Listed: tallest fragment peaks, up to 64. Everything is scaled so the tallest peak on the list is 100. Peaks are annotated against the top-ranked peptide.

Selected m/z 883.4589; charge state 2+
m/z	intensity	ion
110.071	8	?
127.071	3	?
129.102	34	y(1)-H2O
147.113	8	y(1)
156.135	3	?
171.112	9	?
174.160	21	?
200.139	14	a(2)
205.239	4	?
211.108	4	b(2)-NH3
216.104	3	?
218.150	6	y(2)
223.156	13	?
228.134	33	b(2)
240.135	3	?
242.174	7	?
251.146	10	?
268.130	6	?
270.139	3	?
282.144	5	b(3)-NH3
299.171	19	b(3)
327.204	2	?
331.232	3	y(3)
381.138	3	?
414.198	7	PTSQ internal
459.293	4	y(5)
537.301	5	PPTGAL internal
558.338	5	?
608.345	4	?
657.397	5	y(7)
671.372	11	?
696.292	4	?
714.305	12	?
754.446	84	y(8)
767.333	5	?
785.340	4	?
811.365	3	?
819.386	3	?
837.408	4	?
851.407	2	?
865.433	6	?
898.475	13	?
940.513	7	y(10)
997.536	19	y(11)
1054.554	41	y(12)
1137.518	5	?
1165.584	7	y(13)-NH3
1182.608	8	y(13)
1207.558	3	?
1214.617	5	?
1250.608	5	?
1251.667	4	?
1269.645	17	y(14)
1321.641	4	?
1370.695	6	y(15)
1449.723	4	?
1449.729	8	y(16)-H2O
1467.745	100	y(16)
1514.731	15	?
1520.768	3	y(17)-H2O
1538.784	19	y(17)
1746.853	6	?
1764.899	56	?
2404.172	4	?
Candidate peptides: {"NLAPTSQGGGEPPTGALAK": "99%"}
Formula: C75H124N22O27
Theoretical neutral mass: 1764.9006 Da
Precursor error: +1.5 ppm
Share of listed intensity explained: 62%
Backbone bonds with an ion: 14 of 18
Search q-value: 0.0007
Order not fixed by the main ion series: N1-L2, G10-E11, P13-T14, G15-A16

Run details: Proteolytic enzyme: trypsin.